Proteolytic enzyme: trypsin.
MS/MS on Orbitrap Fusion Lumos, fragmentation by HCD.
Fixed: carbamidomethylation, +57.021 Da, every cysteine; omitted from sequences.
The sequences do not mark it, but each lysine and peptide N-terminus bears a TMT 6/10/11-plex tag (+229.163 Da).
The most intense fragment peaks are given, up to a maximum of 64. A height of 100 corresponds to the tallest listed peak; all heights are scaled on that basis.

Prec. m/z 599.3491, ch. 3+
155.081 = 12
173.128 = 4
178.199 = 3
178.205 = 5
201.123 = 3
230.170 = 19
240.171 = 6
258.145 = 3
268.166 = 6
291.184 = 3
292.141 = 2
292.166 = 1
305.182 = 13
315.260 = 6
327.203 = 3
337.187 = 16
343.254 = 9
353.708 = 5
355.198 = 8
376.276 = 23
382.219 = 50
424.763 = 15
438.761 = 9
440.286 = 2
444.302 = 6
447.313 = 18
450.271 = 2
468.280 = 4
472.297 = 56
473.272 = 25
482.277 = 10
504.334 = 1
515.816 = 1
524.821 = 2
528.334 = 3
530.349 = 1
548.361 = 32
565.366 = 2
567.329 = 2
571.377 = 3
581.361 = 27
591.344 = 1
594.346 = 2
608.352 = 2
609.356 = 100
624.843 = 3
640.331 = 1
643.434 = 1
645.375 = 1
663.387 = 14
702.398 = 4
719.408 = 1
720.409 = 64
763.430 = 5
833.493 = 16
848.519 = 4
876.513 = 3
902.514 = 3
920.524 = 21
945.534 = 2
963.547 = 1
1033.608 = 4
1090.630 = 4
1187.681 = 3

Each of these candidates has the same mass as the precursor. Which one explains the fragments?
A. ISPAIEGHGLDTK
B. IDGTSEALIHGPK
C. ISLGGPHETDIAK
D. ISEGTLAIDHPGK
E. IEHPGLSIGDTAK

Answer: E
A count of matched b and y ions gives 2 for A, 3 for B, 3 for C, 3 for D and 24 for E.

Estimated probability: 0.99
Explained peaks:
  155.081 internal PG
  173.128 internal LS-CO
  201.123 internal LS
  230.170 intact tag
  258.145 internal GLS
  268.166 internal PGL
  292.141 internal HPG
  305.182 b3++
  315.260 a1
  343.254 b1
  353.708 b4++
  355.198 internal PGLS
  376.276 y1
  382.219 b5++
  438.761 b6++
  444.302 a2
  447.313 y2
  468.280 internal PGLSI
  472.297 b2
  473.272 b7-H2O++
  482.277 b7++
  530.349 y3-H2O
  548.361 y3
  567.329 b9++
  581.361 a3
  591.344 b3-H2O
  594.346 y10++
  609.356 b3
  624.843 b10++
  645.375 y4-H2O
  663.387 y4
  702.398 y5-H2O
  720.409 y5
  763.430 b5
  833.493 y6
  848.519 a6
  876.513 b6
  902.514 y7-H2O
  920.524 y7
  945.534 b7-H2O
  963.547 b7
  1033.608 y8
  1090.630 y9
  1187.681 y10